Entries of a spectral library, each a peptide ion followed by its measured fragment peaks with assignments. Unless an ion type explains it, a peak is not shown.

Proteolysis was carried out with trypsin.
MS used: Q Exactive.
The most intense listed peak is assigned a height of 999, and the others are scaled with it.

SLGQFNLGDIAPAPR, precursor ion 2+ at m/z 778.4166
173.129	764 "a2"
175.118	60 "y1"
186.087	208 "int(GQ)"
201.123	349 "b2"
255.145	189 "y2-NH3"
272.172	110 "y2"
440.262	552 "y4"
511.299	398 "y5"
624.382	565 "y6"
739.412	134 "y7"
796.432	999 "y8"
909.515	371 "y9"
1023.557	579 "y10"
1170.627	496 "y11"
1355.703	126 "y13"
Assignment confidence: 99%